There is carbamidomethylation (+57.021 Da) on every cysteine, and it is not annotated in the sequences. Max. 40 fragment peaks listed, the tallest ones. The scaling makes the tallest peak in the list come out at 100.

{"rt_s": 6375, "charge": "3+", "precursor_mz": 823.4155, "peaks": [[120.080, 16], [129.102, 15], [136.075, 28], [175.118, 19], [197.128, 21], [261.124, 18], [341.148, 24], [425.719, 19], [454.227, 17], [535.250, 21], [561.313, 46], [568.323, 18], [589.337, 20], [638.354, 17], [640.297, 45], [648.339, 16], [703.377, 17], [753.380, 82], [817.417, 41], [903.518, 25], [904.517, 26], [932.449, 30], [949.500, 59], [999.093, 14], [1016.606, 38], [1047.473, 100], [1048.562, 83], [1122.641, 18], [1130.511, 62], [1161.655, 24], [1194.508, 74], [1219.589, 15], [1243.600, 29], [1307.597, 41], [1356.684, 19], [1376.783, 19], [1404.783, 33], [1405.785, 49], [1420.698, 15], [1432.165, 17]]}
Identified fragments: [(175.118, "y1"), (589.337, "y5"), (703.377, "y6"), (817.417, "y7"), (932.449, "y8"), (1047.473, "y9"), (1194.508, "y10"), (1307.597, "y11"), (1420.698, "y12"), (341.148, "b3"), (454.227, "b4"), (640.297, "b6"), (753.380, "b7"), (949.500, "b9"), (1048.562, "b10"), (1161.655, "b11"), (1130.511, "y10-CH4SO"), (1243.600, "y11-CH4SO"), (1356.684, "y12-CH4SO"), (197.128, "internal PV"), (638.354, "internal PQLGEL")]
Peptide: DPQLGELPVVILM(+15.99)DDNNTELAR (0.99)
PTMs: oxidation on M13; Formula: C105H174N28O38S; Monoisotopic mass: 2467.2265 Da; Precursor mass error: -0.7 ppm; Explained intensity: 65%; Protein match: Formin FRM1 (FRM1, S8F5G6); Location: 4434-4455; Protein's organism: Toxoplasma gondii; Neutral mass: 2467.225 Da

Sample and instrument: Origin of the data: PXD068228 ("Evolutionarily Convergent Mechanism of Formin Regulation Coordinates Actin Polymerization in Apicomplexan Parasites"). The specimen is from Toxoplasma gondii ME49. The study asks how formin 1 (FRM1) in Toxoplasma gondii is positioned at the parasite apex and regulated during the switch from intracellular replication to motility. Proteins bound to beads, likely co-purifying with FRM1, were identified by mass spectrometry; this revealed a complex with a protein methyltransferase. The sample: strain: ME49; extract: in-gel tryptic digest. The protease here was trypsin. Which instrument? Orbitrap Eclipse.